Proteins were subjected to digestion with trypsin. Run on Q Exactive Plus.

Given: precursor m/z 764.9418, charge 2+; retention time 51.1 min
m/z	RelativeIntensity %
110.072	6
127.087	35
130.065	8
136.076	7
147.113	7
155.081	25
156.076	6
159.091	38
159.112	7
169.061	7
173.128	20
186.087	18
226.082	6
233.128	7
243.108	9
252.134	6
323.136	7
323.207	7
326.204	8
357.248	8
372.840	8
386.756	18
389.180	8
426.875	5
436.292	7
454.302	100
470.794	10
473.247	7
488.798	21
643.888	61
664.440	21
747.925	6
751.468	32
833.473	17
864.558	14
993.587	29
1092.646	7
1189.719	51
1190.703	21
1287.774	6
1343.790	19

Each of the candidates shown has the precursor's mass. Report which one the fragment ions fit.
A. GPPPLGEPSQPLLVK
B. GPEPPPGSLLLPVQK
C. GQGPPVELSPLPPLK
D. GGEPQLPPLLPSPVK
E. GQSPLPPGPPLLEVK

Result: C, GQGPPVELSPLPPLK.

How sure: 0.99
Fragment assignments: {"127.087": "int GP-CO", "147.113": "y1", "155.081": "int GP", "169.061": "b2-NH3", "186.087": "b2", "226.082": "b3-NH3", "243.108": "b3", "252.134": "int GPP", "323.136": "b4-NH3", "357.248": "y3", "436.292": "y4-H2O", "454.302": "y4", "643.888": "y12^2", "664.440": "y6", "751.468": "y7", "864.558": "y8", "993.587": "y9", "1189.719": "y11", "1343.790": "y13"}